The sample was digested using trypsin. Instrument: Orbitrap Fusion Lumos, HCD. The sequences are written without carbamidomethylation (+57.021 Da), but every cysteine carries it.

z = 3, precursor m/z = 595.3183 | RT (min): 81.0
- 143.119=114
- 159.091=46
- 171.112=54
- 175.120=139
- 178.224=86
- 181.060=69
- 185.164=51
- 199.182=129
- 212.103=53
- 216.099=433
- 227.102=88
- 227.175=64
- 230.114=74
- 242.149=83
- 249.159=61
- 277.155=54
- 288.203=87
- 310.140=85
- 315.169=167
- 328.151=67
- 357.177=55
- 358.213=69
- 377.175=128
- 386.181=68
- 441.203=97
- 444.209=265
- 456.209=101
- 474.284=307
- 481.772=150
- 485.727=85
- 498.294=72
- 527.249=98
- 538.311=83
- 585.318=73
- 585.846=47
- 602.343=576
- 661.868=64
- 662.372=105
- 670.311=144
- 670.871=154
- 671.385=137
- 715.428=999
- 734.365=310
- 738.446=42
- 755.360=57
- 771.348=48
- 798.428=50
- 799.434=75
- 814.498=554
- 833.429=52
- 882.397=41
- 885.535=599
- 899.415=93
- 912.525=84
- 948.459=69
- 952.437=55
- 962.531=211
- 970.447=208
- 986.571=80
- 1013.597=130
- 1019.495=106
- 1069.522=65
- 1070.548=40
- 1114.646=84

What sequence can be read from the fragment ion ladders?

Given a precursor m/z of 595.3183 and a charge of 3+, the neutral mass equals 1782.933 Da.

Stepping through the y ions from the C-terminus, beginning from water plus a proton (19.018):
y1 175.120: +156.102 = R
y2 288.203: +113.083 = L/I
y3 474.284: +186.081 = W
y4 602.343: +128.059 = Q
y5 715.428: +113.085 = L/I
y6 814.498: +99.070 = V
y7 885.535: +71.037 = A
y8 1013.597: +128.062 = Q
y9 1114.646: +101.049 = T
Remaining mass between the last y ion and MH+: 669.29 = a stretch of undetermined residues

b series from the N-terminal end, starting value H+ (1.007):
b2 216.099: +215.092 = a gap, perhaps N + T, or Q + S
b3 315.169: +99.070 = V
b4 444.209: +129.040 = E
b6 670.311: +226.102 = a gap, perhaps E + P
b7 771.348: +101.037 = T
b8 899.415: +128.067 = Q
b9 970.447: +71.032 = A
b10 1069.522: +99.075 = V

What the steps support is <215.092>VE<226.102>TQAVLQWLR; they leave the rest open. Each L may be isoleucine.

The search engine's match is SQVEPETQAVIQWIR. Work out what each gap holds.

Gap 215.092 -> SQ (215.091)
Gap 226.102 -> PE (226.095)
Peptide mass: 1782.926 Da (calculated).

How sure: firm
Ions assigned:
y1+ 175.120
y2+ 288.203
y3+ 474.284
y4+ 602.343
y5+ 715.428
y5++ 358.213
y6+ 814.498
y7+ 885.535
y8+ 1013.597
y9+ 1114.646
y11++ 670.871
b2+ 216.099
b3+ 315.169
b4+ 444.209
b6+ 670.311
b7+ 771.348
b8+ 899.415
b9+ 970.447
b10+ 1069.522
y4-NH3+ 585.318
y11-H2O++ 661.868
b8-NH3+ 882.397
b9-H2O+ 952.437
internal AV-CO 143.119
internal AV 171.112
internal TQ-H2O 212.103
internal EP 227.102
internal TQ 230.114
internal IQ 242.149
internal PET-H2O 310.140
internal PET 328.151
internal QVE 357.177
internal PETQ 456.209
internal PETQA 527.249
imm W 159.091